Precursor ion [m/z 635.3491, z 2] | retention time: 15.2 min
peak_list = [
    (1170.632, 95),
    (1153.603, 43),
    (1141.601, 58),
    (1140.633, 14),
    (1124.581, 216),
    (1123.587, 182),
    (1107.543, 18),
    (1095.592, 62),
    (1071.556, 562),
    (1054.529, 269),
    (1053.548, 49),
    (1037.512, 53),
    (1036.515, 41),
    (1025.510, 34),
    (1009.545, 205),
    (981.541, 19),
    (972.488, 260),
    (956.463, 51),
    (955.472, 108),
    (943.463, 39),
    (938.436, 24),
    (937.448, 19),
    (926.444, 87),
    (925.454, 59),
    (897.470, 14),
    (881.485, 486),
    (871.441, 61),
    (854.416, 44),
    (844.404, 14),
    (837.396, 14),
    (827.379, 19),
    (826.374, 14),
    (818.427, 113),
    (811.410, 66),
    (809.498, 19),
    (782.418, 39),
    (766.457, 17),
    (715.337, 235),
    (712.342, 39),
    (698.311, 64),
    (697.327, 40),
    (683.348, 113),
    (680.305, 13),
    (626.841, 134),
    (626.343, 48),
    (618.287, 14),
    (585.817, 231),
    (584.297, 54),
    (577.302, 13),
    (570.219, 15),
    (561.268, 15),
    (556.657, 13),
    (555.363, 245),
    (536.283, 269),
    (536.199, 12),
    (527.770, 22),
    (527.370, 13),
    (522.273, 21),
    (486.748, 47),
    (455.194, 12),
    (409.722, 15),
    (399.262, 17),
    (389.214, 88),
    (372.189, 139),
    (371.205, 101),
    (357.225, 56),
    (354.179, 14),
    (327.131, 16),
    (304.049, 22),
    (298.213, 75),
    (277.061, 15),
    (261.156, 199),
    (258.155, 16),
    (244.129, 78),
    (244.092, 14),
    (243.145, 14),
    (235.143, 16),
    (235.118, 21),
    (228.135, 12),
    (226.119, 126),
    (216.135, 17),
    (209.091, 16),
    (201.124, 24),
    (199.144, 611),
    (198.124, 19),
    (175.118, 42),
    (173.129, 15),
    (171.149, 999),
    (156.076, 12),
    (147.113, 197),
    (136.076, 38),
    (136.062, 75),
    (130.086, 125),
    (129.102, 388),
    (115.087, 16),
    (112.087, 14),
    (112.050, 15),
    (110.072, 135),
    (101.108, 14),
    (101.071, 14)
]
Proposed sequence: VVVTRPGGDQNK
Estimated confidence: near certain
Chemical formula: C53H92N18O18; Mass error: -0.0 ppm; Share of listed intensity explained: 79%; Backbone bonds with an ion: 11 of 11; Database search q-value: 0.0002; Observed mass: 1268.684 Da
Fragment matches: imm(Q) at 101.071 | imm(K) at 101.108 | imm(R-NH3) at 112.087 | y1-H2O at 129.102 | y1-NH3 at 130.086 | y1 at 147.113 | a2 at 171.149 | internal VT-CO at 173.129 | b2 at 199.144 | internal VT at 201.124 | y2-H2O at 243.145 | internal DQ at 244.092 | y2-NH3 at 244.129 | internal TR at 258.155 | y2 at 261.156 | b3 at 298.213 | internal PGGD at 327.131 | internal VTR at 357.225 | y3-H2O at 371.205 | y3-NH3 at 372.189 | y3 at 389.214 | b4 at 399.262 | y9²⁺ at 486.748 | a5 at 527.370 | y10-NH3²⁺ at 527.770 | y10²⁺ at 536.283 | b5 at 555.363 | y5 at 561.268 | y11-NH3²⁺ at 577.302 | y11²⁺ at 585.817 | y6 at 618.287 | prec-H2O²⁺ at 626.343 | prec-NH3²⁺ at 626.841 | y7-H2O at 697.327 | y7-NH3 at 698.311 | y7 at 715.337 | b8 at 766.457 | y8-NH3 at 854.416 | y8 at 871.441 | b9 at 881.485 | y9 at 972.488 | b10 at 1009.545 | y10-H2O at 1053.548 | y10-NH3 at 1054.529 | y10 at 1071.556 | a11 at 1095.592 | b11 at 1123.587 | b11 M+1 at 1124.581 | y11-NH3 at 1153.603 | y11 at 1170.632

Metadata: The proteins had been digested by trypsin. These spectra were measured on Q Exactive.